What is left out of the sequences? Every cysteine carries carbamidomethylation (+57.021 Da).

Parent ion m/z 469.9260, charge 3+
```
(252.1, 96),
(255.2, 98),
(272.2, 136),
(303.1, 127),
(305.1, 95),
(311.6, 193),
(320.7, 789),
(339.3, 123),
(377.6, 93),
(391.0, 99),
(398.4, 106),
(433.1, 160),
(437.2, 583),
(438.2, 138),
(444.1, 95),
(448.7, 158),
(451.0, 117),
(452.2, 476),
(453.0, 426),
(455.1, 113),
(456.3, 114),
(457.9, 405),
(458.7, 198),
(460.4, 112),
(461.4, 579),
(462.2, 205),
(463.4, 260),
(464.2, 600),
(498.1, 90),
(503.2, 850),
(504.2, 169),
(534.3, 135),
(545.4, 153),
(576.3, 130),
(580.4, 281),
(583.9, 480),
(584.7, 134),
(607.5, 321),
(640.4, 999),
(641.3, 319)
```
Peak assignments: y2 (303.1), y5 (576.3), y6^2+ (339.3), y10^2+ (534.3), y11^2+ (583.9), y12^2+ (640.4), b9^2+ (460.4), parent-H2O^3+ (464.2)
Proposed peptide: KLVSMATTSADRK [0.99]
Formula: C58H106N18O20S
Calculated monoisotopic mass: 1406.7551 Da
Mass error: +0.7 ppm
Intensity explained: 25%
Bonds covered: 7 of 12
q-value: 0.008

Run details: Enzyme used for proteolysis: trypsin. Fragmentation = CID. Low-resolution MS/MS; allow 0.5 m/z on fragment masses.